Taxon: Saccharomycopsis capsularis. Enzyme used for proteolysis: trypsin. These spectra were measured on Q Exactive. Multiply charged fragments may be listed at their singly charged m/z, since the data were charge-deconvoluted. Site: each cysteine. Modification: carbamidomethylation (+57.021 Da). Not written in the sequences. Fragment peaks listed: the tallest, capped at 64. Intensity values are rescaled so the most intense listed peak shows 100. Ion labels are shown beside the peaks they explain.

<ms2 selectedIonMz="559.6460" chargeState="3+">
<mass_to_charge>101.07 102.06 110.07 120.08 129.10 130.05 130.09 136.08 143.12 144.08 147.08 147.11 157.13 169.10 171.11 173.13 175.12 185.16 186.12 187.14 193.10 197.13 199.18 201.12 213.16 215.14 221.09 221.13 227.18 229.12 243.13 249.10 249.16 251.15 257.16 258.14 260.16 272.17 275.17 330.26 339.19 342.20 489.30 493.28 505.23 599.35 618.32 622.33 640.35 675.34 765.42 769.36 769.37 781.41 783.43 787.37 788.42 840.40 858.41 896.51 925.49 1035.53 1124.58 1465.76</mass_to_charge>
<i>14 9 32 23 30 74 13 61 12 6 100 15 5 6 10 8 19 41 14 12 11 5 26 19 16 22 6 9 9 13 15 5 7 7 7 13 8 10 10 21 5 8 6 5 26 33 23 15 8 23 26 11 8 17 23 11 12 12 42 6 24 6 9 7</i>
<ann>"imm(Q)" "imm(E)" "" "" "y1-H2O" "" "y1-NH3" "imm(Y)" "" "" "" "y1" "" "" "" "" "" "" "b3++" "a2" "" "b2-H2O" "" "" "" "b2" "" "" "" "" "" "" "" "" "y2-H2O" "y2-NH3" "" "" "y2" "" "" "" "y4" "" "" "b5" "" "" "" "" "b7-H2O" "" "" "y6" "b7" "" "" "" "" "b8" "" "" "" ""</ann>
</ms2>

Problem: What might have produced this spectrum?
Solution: TLRLDPSIYETIQK (secure)

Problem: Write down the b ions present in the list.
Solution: b2, b3, b5, b7 and b8.

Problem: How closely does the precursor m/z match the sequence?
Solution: Compared with the calculated m/z (559.6454), the error amounts to +1.0 ppm.